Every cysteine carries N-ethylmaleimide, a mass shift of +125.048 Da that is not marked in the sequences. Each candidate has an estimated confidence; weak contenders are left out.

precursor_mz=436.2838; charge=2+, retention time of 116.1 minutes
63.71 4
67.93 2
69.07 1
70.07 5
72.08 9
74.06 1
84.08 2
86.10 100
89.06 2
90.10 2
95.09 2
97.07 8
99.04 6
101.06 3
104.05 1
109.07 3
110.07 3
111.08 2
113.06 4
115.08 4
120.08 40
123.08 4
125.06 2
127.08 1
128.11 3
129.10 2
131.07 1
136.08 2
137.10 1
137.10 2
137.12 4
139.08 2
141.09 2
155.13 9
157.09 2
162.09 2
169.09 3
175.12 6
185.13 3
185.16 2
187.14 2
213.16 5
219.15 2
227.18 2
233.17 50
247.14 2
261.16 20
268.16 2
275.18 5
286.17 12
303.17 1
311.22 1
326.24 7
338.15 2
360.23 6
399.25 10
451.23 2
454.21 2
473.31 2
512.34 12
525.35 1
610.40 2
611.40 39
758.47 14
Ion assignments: y1 (155.13); y2 (286.17); y3 (399.25); y4 (512.34); y5 (611.40); y6 (758.47); b2 (261.16); b3 (360.23); b4 (473.31); y1-H2O (137.12); y2-H2O (268.16); a2 (233.17); int(VL-CO) (185.16); int(VL) (213.16); int(FV-CO) (219.15); int(LL) (227.18); int(FV) (247.14); int(VLL) (326.24); imm V (72.08); imm L/I (86.10); imm M (104.05); imm F (120.08)
Peptide call: LFVLLMK(+8.01) - 99%
Theoretical neutral mass: 870.5492 Da; Bond coverage: 6 of 6; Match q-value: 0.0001; Species: Drosophila melanogaster

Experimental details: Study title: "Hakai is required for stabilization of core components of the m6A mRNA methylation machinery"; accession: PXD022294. Sampled organism(s): Drosophila melanogaster. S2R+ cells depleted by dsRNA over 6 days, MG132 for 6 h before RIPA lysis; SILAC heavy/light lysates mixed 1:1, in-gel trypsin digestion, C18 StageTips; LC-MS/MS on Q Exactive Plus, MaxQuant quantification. Recorded for this sample: strain: S2R+; material: cells; silac mix: Hakai knockdown (heavy) vs lacZ control knockdown (light), forward. Cleaved with trypsin. Mass spectrometer Q Exactive Plus, fragmentation HCD.